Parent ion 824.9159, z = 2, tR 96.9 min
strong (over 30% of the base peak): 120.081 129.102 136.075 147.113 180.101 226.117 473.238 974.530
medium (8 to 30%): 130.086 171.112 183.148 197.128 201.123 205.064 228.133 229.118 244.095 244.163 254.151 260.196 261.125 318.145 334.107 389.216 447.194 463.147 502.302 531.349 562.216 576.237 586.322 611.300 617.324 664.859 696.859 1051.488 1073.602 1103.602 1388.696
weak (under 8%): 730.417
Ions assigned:
  147.11 y1
  389.22 y3
  502.30 y4
  617.32 y5
  730.42 y6
  974.53 y8
  1073.60 y9
  1388.70 y12
  261.13 b2
  318.15 b3
  447.19 b4
  576.24 b5
  129.10 y1-H2O
  130.09 y1-NH3
  197.13 b2-CH4SO
  254.15 b3-CH4SO
  611.30 b6-CH4SO
  334.11 internal-M[Oxidation]GE
  463.15 internal-M[Oxidation]GEE
  473.24 internal-EVPF
  586.32 internal-PFLDL
  120.08 immonium F
ID: IM[Oxidation]GEEVPFLDLNQK
Probability: 99%
Alternatives: none
PTMs: oxidation on M2; Molecular formula: C73H117N17O24S; Calculated mass: 1647.8178 Da; Precursor neutral mass: 1647.817 Da

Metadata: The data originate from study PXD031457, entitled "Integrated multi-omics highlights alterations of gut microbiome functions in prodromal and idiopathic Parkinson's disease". Sample details: organism: human gut metagenome; material: feces. For digestion, trypsin was used. Measured on Q Exactive HF.